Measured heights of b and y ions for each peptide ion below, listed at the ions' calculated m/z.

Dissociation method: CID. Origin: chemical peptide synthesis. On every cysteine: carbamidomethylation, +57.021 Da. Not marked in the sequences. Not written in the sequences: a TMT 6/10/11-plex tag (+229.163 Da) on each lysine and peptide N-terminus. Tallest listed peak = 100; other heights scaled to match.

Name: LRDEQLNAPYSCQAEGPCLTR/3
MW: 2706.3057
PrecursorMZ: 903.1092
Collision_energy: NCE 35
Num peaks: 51
276.167 2 y2
307.695 16 b3 2+
323.671 1 y5 2+
343.254 2 b1
372.216 7 b4 2+
389.251 5 y3
436.245 10 b5 2+
452.221 2 y8 2+
492.787 9 b6 2+
499.355 3 b2
516.251 4 y9 2+
549.281 5 y4
549.809 88 b7 2+
585.327 60 b8 2+
596.266 4 y10 2+
614.382 23 b3
633.854 15 b9 2+
646.334 29 y5
703.356 100 y6
715.385 36 b10 2+
743.425 7 b4
758.901 26 b11 2+
769.840 58 y13 2+
805.359 10 y14 2+
832.398 57 y7
838.917 23 b12 2+
862.380 7 y15 2+
871.484 42 b5
938.465 46 b14 2+
982.951 3 y17 2+
984.568 10 b6
1002.986 87 b15 2+
1031.494 37 y9
1047.473 3 y18 2+
1080.023 2 b17 2+
1098.610 20 b7
1104.986 2 y19 2+
1160.038 11 b18 2+
1169.648 66 b8
1183.037 3 y20 2+
1191.525 20 y10
1216.580 11 b19 2+
1266.700 15 b9
1278.557 31 y11
1429.764 5 b10
1441.620 13 y12
1516.796 2 b11
1538.673 41 y13
1609.710 4 y14
1723.753 5 y15
1964.895 1 y17

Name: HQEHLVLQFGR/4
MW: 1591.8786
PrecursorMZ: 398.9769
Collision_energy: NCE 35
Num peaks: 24
175.119 1 y1
190.108 3 y3 2+
232.140 10 y2
248.147 9 b2 2+
254.137 5 y4 2+
292.163 2 b5 3+
310.679 15 y5 2+
325.185 21 b6 3+
360.214 3 y6 2+
362.880 42 b7 3+
367.229 4 b1
379.209 51 y3
381.198 19 b4 2+
405.566 15 b8 3+
409.560 4 y10 3+
416.756 2 y7 2+
437.740 23 b5 2+
454.589 3 b9 3+
473.596 7 b10 3+
487.274 100 b6 2+
507.267 24 y4
543.817 49 b7 2+
607.846 19 b8 2+
620.352 6 y5

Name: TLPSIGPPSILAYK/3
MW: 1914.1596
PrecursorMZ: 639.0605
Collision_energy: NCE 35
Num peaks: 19
331.218 1 b1
362.234 3 y4 2+
376.276 36 y1
418.776 1 y5 2+
444.302 7 b2
539.339 64 y2
541.355 3 b3
559.345 12 y8 2+
587.855 100 y9 2+
610.376 37 y3
628.387 7 b4
644.397 3 y10 2+
723.460 41 y4
736.440 1 y12 2+
741.471 24 b5
798.492 14 b6
836.544 3 y5
1020.629 1 y7
1192.714 2 b10

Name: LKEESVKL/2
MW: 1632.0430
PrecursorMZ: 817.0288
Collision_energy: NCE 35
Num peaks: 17
343.254 4 b1
479.802 3 b4 2+
489.360 20 y2
523.318 2 b5 2+
572.853 2 b6 2+
588.428 7 y3
645.905 23 y7 2+
675.460 26 y4
700.512 13 b2
751.482 100 b7 2+
804.503 16 y5
829.555 18 b3
933.545 14 y6
958.597 23 b4
1045.629 10 b5
1144.698 17 b6
1290.803 11 y7